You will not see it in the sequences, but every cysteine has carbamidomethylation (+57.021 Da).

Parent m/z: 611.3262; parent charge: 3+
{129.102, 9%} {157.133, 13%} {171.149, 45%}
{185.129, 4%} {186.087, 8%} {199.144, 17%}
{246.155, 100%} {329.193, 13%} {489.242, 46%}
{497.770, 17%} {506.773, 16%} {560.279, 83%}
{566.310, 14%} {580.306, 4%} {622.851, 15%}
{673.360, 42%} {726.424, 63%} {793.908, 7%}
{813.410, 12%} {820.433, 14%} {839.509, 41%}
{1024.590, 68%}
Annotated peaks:
y2 246.155
y5 489.242
y6 560.279
y7 673.360
y8 820.433
b2 185.129
b7 813.410
b9²⁺ 506.773
b10²⁺ 580.306
b15²⁺ 793.908
b9-H2O²⁺ 497.770
a2 157.133
Candidate: LADERLDKAFLAGADAR
Confidence: 0.90
Could also be: none found
Monoisotopic mass: 1830.9588 Da; Share of listed intensity explained: 55%; Bond coverage: 7 of 16; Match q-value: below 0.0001; Taxon: Pseudomonas putida
Probably co-isolated: VVGQLGQVLGPR (2+), giving b2 199.144, y3 329.193, y7 726.424, y8 839.509, y10 1024.590

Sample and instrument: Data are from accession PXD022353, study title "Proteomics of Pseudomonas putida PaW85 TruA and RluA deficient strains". The sample derives from Pseudomonas putida KT2440. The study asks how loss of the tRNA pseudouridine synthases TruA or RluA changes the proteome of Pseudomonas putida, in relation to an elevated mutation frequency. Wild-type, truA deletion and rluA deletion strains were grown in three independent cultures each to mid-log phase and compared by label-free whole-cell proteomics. Conditions of this sample: strain: PaW85 (KT2440 isogenic); material: whole cells; genotype: truA deletion; medium: M9 glucose + casamino acids; time: mid-log phase. The peptides come from proteins digested with trypsin. Run on LTQ Orbitrap XL.